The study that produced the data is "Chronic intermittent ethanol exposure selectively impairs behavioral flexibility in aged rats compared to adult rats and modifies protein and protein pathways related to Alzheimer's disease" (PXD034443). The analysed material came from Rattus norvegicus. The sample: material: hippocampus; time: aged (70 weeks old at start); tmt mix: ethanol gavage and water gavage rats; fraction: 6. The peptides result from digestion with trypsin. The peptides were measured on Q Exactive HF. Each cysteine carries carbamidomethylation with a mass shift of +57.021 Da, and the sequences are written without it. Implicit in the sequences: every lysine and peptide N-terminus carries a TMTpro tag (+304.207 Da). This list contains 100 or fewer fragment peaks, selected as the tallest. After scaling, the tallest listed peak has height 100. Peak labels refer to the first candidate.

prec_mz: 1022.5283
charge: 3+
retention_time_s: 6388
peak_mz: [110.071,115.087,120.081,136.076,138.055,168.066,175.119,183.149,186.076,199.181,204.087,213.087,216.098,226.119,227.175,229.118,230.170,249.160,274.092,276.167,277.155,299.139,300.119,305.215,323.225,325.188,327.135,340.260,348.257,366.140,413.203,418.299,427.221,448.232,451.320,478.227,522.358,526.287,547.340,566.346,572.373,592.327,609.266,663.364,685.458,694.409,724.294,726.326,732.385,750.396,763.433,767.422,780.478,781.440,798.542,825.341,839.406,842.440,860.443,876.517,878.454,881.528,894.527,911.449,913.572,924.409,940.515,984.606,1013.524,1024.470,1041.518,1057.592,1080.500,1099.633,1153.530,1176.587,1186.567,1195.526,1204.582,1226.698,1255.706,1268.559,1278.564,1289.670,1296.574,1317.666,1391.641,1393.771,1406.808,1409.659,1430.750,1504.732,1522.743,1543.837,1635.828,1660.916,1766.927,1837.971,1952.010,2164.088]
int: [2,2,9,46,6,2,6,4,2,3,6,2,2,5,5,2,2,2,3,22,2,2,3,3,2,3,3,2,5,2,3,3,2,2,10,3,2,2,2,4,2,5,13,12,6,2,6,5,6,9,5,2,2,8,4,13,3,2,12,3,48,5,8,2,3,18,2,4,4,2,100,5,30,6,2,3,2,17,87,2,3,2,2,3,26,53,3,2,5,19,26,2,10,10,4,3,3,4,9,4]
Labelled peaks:
| m/z | ion |
|---|---|
| 175.119 | y1 |
| 276.167 | y2 |
| 478.227 | y4 |
| 609.266 | y5 |
| 724.294 | y6 |
| 825.341 | y7 |
| 924.409 | y8 |
| 1080.500 | y10 |
| 1195.526 | y11 |
| 1296.574 | y12 |
| 1409.659 | y13 |
| 1522.743 | y14 |
| 1635.828 | y15 |
| 592.327 | b3 |
| 663.364 | b4 |
| 750.396 | b5 |
| 878.454 | b6 |
| 1041.518 | b7 |
| 1204.582 | b8 |
| 1317.666 | b9 |
| 1430.750 | b10 |
| 1543.837 | b11 |
| 1278.564 | y12-H2O |
| 1391.641 | y13-H2O |
| 1504.732 | y14-H2O |
| 732.385 | b5-H2O |
| 860.443 | b6-H2O |
| 1186.567 | b8-H2O |
| 1013.524 | a7 |
| 1176.587 | a8 |
| 1289.670 | a9 |
| 199.181 | internal-IL-CO |
| 216.098 | internal-SQ |
| 227.175 | internal-IL |
| 249.160 | internal-YI-CO |
| 277.155 | internal-YI |
| 299.139 | internal-YY-CO |
| 327.135 | internal-YY |
| 340.260 | internal-ILL |
| 136.076 | imm Y |
| 305.215 | intact tag |
ID: TGEASQYYILLILTDGVVTDMSDTR 99%
Molecular formula: C128[13C]7H218N30[15N]2O46S; Theoretical neutral mass: 3064.5599 Da; Precursor error: +1.0 ppm; Source protein: Copine-7 (Cpne7, H1UBN0); Residues: 428-452; Taxon: Rattus norvegicus; Precursor neutral mass: 3064.563 Da